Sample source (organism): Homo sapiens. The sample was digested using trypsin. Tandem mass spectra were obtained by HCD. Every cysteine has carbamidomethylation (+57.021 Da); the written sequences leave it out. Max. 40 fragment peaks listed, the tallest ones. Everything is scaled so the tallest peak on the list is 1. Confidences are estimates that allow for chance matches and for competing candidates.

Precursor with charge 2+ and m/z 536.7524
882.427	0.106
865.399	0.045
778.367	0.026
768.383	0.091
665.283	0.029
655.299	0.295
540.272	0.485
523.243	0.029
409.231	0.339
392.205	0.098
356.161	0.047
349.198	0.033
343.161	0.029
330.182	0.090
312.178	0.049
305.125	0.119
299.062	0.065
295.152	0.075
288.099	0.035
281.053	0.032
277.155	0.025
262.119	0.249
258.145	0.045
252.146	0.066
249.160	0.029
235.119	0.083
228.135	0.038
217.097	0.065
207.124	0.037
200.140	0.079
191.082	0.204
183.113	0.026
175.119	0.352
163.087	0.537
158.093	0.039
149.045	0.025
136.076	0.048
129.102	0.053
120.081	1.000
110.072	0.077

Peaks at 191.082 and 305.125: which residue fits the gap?
Delta = 114.043; match: asparagine (N) (residue mass 114.043).

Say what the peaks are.
- 110.072: imm(H)
- 120.081: imm(F)
- 158.093: y1-NH3
- 163.087: a1
- 175.119: y1
- 191.082: b1
- 200.140: int(NI-CO)
- 207.124: int(PH-CO)
- 228.135: int(NI)
- 235.119: int(PH)
- 288.099: b2-NH3
- 295.152: y2-NH3
- 305.125: b2
- 312.178: y2
- 343.161: int(NID)
- 392.205: y3-NH3
- 409.231: y3
- 523.243: y4-NH3
- 540.272: y4
- 655.299: y5
- 768.383: y6
- 865.399: y7-NH3
- 882.427: y7

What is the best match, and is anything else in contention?
[Carbamyl]-FNIDMPHR [firm]

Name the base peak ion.
The ion imm(F) accounts for m/z 120.081: the immonium ion of phenylalanine.

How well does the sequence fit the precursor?
Error -1.6 ppm vs. calculated m/z 536.7533.

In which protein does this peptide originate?
Protein kinase C delta type (PRKCD, Q05655), residues 225 to 232.

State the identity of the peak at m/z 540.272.
m/z 540.272 is assigned as y4, that is, the last 4 residues (MPHR), charge 1+.